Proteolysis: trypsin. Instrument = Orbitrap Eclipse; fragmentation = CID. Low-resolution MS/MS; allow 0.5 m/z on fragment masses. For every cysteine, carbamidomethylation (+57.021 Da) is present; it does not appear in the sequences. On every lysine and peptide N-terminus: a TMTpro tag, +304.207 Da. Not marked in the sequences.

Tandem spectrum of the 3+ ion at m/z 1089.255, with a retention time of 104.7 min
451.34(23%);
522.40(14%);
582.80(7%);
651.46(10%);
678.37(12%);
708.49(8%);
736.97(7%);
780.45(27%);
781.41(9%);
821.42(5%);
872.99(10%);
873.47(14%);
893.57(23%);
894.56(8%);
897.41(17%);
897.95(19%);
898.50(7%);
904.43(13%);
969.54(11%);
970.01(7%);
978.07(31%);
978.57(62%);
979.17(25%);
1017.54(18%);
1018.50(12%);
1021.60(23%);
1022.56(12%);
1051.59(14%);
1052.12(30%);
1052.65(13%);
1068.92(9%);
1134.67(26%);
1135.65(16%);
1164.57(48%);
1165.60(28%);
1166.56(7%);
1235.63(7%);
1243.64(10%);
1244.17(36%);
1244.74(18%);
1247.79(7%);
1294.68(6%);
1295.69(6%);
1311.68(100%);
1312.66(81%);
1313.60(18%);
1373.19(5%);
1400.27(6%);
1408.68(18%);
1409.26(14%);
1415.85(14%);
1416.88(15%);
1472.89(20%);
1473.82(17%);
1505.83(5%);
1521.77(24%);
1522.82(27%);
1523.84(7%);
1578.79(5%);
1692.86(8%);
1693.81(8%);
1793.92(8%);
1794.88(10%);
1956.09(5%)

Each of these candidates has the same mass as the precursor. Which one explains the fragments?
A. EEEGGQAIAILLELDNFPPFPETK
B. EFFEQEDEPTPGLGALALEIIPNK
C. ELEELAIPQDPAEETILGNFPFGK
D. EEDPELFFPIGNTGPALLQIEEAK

Option D.

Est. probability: 0.99
Peak identities:
| m/z | ion |
|---|---|
| 451.34 | y1 |
| 522.40 | y2 |
| 582.80 | b7++ |
| 651.46 | y3 |
| 678.37 | b3 |
| 708.49 | y10++ |
| 736.97 | y11++ |
| 780.45 | y4 |
| 781.41 | y4 M+1 |
| 873.47 | y14++ |
| 893.57 | y5 |
| 894.56 | y5 M+1 |
| 897.95 | b13++ |
| 904.43 | b5 |
| 969.54 | y16-NH3++ or y16-H2O++ |
| 978.07 | y16++ |
| 1017.54 | b6 |
| 1018.50 | b6 M+1 |
| 1021.60 | y6 |
| 1022.56 | y6 M+1 |
| 1051.59 | y17++ |
| 1134.67 | y7 |
| 1135.65 | y7 M+1 |
| 1164.57 | b7 |
| 1165.60 | b7 M+1 |
| 1243.64 | b20++ |
| 1247.79 | y8 |
| 1311.68 | b8 |
| 1312.66 | b8 M+1 |
| 1373.19 | b22++ |
| 1408.68 | b9 |
| 1415.85 | y10 |
| 1416.88 | y23++ |
| 1472.89 | y11 |
| 1473.82 | y11 M+1 |
| 1521.77 | b10 |
| 1522.82 | b10 M+1 |
| 1578.79 | b11 |
| 1692.86 | b12 |
| 1693.81 | b12 M+1 |
| 1793.92 | b13 |
| 1794.88 | b13 M+1 |